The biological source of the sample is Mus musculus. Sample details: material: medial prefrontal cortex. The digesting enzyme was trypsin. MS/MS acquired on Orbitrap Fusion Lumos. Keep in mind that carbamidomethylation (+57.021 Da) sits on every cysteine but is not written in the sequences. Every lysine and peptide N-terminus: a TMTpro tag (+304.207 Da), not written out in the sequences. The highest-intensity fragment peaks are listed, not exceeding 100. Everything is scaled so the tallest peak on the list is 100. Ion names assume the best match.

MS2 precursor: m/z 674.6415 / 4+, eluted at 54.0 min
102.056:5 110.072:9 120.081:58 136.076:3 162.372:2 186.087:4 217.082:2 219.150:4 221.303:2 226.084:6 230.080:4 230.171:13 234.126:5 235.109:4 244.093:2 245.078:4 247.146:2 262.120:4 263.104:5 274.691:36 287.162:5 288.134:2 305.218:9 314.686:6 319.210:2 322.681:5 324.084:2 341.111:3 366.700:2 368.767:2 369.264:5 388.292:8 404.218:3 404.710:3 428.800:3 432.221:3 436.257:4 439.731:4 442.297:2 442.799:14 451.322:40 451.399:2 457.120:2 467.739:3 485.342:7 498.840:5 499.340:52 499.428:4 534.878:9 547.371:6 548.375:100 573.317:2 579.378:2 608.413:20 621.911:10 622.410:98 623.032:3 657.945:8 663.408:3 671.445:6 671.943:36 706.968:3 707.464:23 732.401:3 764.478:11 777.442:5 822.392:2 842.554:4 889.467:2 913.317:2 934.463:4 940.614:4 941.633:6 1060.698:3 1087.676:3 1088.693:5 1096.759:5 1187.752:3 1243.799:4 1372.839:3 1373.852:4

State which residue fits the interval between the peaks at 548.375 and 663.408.
Delta = 115.033; match: aspartate (D) (residue mass 115.027).

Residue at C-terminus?
K (lysine).

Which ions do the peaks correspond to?
102.06 (E immonium), 120.08 (F immonium), 186.09 (int AN), 217.08 (int DE-CO), 219.15 (int VF-CO), 226.08 (int EN-H2O), 230.08 (int ND), 234.13 (int NF-CO), 235.11 (int FD-CO), 244.09 (int EN), 245.08 (int DE), 247.15 (int VF), 262.12 (int NF), 263.10 (int FD), 274.69 (y2++), 305.22 (cleaved tag), 369.26 (b1++), 442.80 (b2++), 451.32 (y1), 499.34 (b3++), 548.38 (y2), 622.41 (b5++), 663.41 (y3), 671.94 (b6++), 707.46 (b7++), 764.48 (b8++), 777.44 (y4), 889.47 (y5-NH3)

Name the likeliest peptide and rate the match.
KFLVFVANFDENDPK [confident]

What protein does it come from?
Rab GDP dissociation inhibitor alpha (Gdi1, P50396), residues 142 to 156.

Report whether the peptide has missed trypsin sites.
No cut occurred after K1, so the count is 1.

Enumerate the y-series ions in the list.
y1, y2, y3 and y4.

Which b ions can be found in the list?
b1, b2, b3, b5, b6, b7 and b8.